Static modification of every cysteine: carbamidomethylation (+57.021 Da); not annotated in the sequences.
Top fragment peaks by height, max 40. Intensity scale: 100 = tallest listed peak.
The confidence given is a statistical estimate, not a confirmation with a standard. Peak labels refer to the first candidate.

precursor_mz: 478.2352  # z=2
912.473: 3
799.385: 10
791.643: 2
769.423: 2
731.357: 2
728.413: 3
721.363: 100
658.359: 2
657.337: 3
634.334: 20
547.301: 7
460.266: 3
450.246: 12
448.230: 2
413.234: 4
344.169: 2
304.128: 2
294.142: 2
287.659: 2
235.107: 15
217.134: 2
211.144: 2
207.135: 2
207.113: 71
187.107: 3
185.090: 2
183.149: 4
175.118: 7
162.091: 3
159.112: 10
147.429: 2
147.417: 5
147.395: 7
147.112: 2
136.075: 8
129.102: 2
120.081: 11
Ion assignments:
* 120.081 = imm(F)
* 159.112 = int(SV-CO)
* 175.118 = y(1)+
* 187.107 = int(SV)
* 207.113 = a(2)+
* 235.107 = b(2)+
* 294.142 = a(3)+
* 304.128 = b(3)-H2O+
* 344.169 = y(2)-NH3+
* 460.266 = y(3)+
* 547.301 = y(4)+
* 634.334 = y(5)+
* 721.363 = y(6)+
Matches:
* SFSSSVWR (almost certain, 98%)
Modified residues: none
Chemical formula: C43H62N12O13
Precursor mass error: -0.1 ppm
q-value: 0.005
Protein: Uncharacterized protein LOC113498982 isoform X1 (LOC113498982, A0A7E5W497)
Order not shown by the fragments: S1-F2, V6-W7

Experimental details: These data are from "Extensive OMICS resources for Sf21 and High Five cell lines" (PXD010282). Species listed for the study: Spodoptera frugiperda and Trichoplusia ni. Sample conditions: strain: High Five; material: cells; extract: tryptic peptides, high pH reversed-phase prefractionated; method: MaxQuant Andromeda peak list, HCD FTMS. Digestion protease: trypsin. The software merged each recognised isotope cluster into one peak at charge 1.